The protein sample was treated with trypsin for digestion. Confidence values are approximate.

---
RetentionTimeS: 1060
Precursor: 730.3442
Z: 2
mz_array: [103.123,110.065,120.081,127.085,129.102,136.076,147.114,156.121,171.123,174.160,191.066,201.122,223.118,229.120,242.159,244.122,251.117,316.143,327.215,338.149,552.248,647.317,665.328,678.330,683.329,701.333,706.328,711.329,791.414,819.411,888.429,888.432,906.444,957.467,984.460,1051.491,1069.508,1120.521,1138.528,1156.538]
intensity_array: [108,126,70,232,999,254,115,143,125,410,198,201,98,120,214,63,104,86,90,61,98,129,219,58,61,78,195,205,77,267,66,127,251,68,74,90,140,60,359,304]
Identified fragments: 1138.528 b11-H2O; 1156.538 b11; 819.411 b8; 136.076 imm. Y; 906.444 b9; 127.085 a2; 191.066 y2; 706.328 b7; 1069.508 b10; 888.432 b9-H2O; 552.248 b6-NH3; 1051.491 b10-H2O; 791.414 a8; 678.330 a7
Shortlist:
1) GPSQAQHISYSLDG	0.90
Elemental formula: C62H94N18O23 | Calculated mass: 1458.6739 Da | Precursor mass error: -0.1 ppm | Matched intensity: 39% | Cleavages seen: 6 of 13 | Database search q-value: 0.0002 | Specificity: one end was not made by the enzyme | Order taken from the database: G1-H7, D13-G14